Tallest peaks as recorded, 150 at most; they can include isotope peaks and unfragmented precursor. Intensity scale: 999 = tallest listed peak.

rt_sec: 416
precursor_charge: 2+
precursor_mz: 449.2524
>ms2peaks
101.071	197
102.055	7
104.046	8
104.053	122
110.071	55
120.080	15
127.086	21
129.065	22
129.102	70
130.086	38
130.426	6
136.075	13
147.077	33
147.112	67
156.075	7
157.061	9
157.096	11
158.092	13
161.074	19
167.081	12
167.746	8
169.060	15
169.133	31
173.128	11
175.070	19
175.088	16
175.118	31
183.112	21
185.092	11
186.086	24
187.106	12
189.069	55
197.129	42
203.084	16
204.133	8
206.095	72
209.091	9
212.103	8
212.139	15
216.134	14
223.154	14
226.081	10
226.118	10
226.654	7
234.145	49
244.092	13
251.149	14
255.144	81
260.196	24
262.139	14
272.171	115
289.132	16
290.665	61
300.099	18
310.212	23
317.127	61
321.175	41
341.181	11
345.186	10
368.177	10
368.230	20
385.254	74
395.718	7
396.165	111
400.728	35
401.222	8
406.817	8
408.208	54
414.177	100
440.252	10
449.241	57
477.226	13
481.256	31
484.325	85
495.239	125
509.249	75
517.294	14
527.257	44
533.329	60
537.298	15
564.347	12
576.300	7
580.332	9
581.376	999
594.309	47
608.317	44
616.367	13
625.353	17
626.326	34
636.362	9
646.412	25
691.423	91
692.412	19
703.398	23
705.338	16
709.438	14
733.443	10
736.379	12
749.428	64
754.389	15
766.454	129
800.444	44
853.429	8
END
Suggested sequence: MGQPVLPR - 99%
Chemical formula: C39H68N12O10S
Mass error: +0.0 ppm
Intensity explained: 61%
Bonds covered: 7 of 7
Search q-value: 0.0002
Precursor neutral mass: 896.490 Da
Stretches of unproven order: none
Interpreted peaks: 175.12: y1 | 272.17: y2 | 385.25: y3 | 484.33: y4 | 581.38: y5 | 709.44: y6 | 766.45: y7 | 189.07: b2 | 317.13: b3 | 414.18: b4 | 626.33: b6 | 158.09: y1-NH3 | 255.14: y2-NH3 | 368.23: y3-NH3 | 564.35: y5-NH3 | 692.41: y6-NH3 | 749.43: y7-NH3 | 300.10: b3-NH3 | 396.17: b4-H2O | 495.24: b5-H2O | 608.32: b6-H2O | 161.07: a2 | 289.13: a3 | 169.13: internal-PV-CO | 186.09: internal-GQ | 197.13: internal-PV | 226.12: internal-QP | 310.21: internal-PVL | 101.07: imm Q | 104.05: imm M

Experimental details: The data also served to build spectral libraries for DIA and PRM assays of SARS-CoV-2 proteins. Proteolytic enzyme: trypsin. Acquisition was done on Orbitrap Fusion Lumos.